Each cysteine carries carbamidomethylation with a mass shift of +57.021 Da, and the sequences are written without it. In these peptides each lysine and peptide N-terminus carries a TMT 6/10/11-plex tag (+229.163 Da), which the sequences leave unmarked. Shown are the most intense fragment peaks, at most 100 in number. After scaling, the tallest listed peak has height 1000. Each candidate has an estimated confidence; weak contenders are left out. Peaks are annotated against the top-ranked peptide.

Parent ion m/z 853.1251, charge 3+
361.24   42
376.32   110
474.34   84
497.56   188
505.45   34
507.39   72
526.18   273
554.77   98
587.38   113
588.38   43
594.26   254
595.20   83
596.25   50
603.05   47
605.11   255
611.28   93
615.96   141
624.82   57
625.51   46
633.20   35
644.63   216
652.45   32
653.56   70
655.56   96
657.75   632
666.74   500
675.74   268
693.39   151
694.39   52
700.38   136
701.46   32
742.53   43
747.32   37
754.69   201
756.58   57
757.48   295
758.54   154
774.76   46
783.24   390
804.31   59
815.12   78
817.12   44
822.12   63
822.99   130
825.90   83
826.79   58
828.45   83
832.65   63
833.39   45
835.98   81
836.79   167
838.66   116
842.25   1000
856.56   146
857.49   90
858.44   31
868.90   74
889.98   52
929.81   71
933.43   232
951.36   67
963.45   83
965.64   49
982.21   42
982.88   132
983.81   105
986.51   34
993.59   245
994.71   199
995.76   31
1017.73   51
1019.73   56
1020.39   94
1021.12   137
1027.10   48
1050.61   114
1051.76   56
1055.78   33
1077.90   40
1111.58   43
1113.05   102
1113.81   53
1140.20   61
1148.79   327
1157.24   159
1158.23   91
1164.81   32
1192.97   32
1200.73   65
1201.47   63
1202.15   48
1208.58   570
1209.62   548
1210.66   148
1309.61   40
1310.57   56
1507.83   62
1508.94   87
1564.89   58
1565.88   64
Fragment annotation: 376.32: y1, 507.39: y2, 594.26: y3, 693.39: y4, 1111.58: y7, 1208.58: y8, 1309.61: y9, 655.56: y9++, 1507.83: y11, 754.69: y11++, 1564.89: y12, 783.24: y12++, 657.75: y16+++, 361.24: b1, 474.34: b2, 587.38: b3, 700.38: b4, 757.48: b5, 856.56: b6, 993.59: b7, 497.56: b7++, 1050.61: b8, 624.82: b10++, 675.74: b11++, 982.88: b16++, 615.96: b10-H2O++, 965.64: a7, 933.43: y6-H2O or b15++, 588.38: b3 isotope, 595.20: y3 isotope, 694.39: y4 isotope, 701.46: b4 isotope, 758.54: b5 isotope, 857.49: b6 isotope, 1051.76: b8 isotope, 1209.62: y8 isotope, 1565.88: y12 isotope
Putative peptide: MLLIGVHGPTTPCEEVSMK [almost certain]
Modifications: only the fixed ones
Monoisotopic mass: 2556.3520 Da
Mass error: +0.6 ppm
Intensity explained: 48%
Protein: Filamin-B (FLNB, O75369)
Position in protein: 2544-2562
Peptide ends: one end was not made by the enzyme

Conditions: Organism of origin: Homo sapiens. Doxycycline-induced AT1R-APEX cells, biotin-phenol/H2O2 labeling, TCA precipitation, streptavidin enrichment, LysC/trypsin on-bead digestion, SL-TMT labeling and pooling, Sep-Pak C18; Orbitrap Fusion / Fusion Lumos LC-MS/MS. Proteins were digested with trypsin. Precursors were fragmented using CID. Fragment masses are of low resolution, good to about 0.5 m/z.